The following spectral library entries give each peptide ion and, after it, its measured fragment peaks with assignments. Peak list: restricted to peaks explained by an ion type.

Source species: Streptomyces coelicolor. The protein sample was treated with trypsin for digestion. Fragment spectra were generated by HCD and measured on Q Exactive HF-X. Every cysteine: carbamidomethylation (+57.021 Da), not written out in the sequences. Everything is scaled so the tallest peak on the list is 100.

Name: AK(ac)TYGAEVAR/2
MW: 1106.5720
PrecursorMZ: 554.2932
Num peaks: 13
126.091 100 imm(K(ac)-NH3)
136.076 8 imm(Y)
175.119 22 y1
225.123 10 b2-NH3
242.150 36 b2
325.186 7 b3-H2O
343.197 13 b3
345.224 7 y3
545.301 8 y5
602.326 28 y6
765.389 35 y7
848.432 5 y8-H2O
866.437 77 y8
Probability correct: 99%

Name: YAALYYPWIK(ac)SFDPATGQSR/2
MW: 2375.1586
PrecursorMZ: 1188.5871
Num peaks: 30
136.075 13 imm(Y)
235.107 13 b2
256.165 6 int(AAL)
261.123 4 int(YP)
277.154 4 int(LY)
284.138 12 int(PW)
299.138 5 int(YY-CO)
306.144 32 b3
327.133 7 int(YY)
348.191 8 int(ALY)
391.233 11 a4
397.223 6 int(PWI)
419.228 17 b4
424.185 11 int(YYP)
447.231 5 y4
511.253 5 int(ALYY)
537.269 14 int(LYYP)
554.296 12 a5
567.329 6 int(PWIK(ac))
582.291 13 b5
699.343 4 y7-NH3
716.367 100 y7
816.413 7 y14^2
831.394 6 y8
978.466 6 y9
1065.493 16 y10
1235.599 15 y11
1348.685 6 y12
1631.816 28 y14
1794.886 5 y15
Probability correct: 99%